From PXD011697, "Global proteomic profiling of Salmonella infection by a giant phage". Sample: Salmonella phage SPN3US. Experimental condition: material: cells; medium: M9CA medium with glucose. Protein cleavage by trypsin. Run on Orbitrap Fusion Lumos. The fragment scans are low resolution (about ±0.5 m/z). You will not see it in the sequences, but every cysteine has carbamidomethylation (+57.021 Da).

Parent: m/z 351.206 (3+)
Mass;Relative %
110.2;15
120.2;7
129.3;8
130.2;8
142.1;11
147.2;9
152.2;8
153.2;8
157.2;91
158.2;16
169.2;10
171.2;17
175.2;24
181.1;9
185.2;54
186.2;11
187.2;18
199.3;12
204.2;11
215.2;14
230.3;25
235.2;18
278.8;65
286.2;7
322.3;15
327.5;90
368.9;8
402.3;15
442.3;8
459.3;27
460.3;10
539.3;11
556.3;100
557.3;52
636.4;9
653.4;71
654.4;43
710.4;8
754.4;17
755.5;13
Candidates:
1. IALTPPHFR	0.99
Mods: none
Matched intensity: 67%
Bond coverage: 7 of 8
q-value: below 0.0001
Measured neutral mass: 1050.596 Da
Stretches of unproven order: I1-A2
Fragment matches: {"immonium H": 110.2, "immonium F": 120.2, "a(2)": 157.2, "y(1)": 175.2, "b(2)": 185.2, "y(3)²⁺": 230.3, "y(4)²⁺": 278.8, "y(2)": 322.3, "y(5)²⁺": 327.5, "y(6)-H2O²⁺": 368.9, "y(3)-NH3": 442.3, "y(3)": 459.3, "y(3) 13C": 460.3, "y(4)-NH3": 539.3, "y(4)": 556.3, "y(5)-NH3": 636.4, "y(5)": 653.4, "y(6)": 754.4}